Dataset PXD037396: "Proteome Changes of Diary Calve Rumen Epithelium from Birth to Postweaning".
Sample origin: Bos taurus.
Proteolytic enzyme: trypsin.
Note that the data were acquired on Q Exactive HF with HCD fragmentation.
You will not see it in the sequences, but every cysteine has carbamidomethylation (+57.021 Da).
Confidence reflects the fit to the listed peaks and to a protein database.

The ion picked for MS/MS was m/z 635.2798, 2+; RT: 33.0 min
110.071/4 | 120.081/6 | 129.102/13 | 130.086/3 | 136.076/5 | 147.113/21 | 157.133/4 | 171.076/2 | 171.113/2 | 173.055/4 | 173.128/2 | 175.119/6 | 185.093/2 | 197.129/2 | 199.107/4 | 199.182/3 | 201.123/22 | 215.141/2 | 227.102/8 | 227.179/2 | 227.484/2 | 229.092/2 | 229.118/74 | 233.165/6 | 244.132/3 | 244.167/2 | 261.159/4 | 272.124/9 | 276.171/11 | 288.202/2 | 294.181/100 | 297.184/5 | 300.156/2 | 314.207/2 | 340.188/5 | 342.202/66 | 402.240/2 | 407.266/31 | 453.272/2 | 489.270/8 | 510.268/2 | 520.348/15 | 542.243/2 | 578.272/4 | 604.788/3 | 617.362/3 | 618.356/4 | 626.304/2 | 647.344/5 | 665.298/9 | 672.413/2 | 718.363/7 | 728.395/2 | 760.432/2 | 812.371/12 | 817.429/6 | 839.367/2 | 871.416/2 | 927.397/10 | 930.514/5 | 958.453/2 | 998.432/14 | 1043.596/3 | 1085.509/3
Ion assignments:
m/z 175.119: y1 +R
m/z 578.272: y6
m/z 665.298: y7 +S
m/z 812.371: y8 +F
m/z 927.397: y9 +D
m/z 998.432: y10 +A
m/z 173.055: b2 +DG
m/z 272.124: b3 +V
m/z 244.132: a3
m/z 120.081: imm(F)
Call: DGVADFSGMTGGR
Chance of being right: 0.90
Mods: none
Error: -0.4 ppm
Matched intensity: 13%
Bonds covered: 7 of 12
Neutral mass: 1268.545 Da